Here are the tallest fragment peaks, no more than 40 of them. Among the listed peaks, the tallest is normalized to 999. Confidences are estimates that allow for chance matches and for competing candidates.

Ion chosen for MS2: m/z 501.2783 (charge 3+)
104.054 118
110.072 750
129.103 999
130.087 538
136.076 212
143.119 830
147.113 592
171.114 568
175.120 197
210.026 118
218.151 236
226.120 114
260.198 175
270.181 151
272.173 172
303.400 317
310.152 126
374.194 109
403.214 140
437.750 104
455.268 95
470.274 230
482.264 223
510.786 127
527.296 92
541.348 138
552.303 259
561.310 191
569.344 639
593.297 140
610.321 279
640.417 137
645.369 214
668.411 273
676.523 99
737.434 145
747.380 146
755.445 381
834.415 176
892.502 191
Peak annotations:
147.113,y1
218.151,y2
482.264,y4
610.321,y5
747.380,y6
374.194,y6++
834.415,y7
552.303,y10++
470.274,b4
569.344,b5
668.411,b6
755.445,b7
892.502,b8
510.786,b9++
561.310,b10++
129.103,y1-H2O
130.087,y1-NH3
593.297,y5-NH3
737.434,b7-H2O
437.750,b8-H2O++
541.348,a5
640.417,a6
143.119,internal AV-CO
171.114,internal AV
270.181,internal AVV
110.072,immonium H
136.076,immonium Y
Peptide call: LREAVVSHQTYAK, probability 0.99
Modifications: none
Molecular formula: C66H108N20O20
Error: +5.4 ppm
Matched intensity: 82%
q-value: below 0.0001
Protein's organism: Drosophila melanogaster
Precursor neutral mass: 1500.813 Da
Order taken from the database: L1-E3

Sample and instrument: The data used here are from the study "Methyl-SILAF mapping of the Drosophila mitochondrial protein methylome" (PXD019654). Sample organism: Drosophila melanogaster. The study maps mitochondrial protein methylation in Drosophila larvae using stable isotope labelling of amino acids in flies (methyl-SILAF) on holidic food. These runs appear to test whether folate species contribute methyl groups to proteins: larvae were fed heavy-labelled serine and total lysates were compared with a background run. Digest: trypsin. Fragmentation technique: HCD.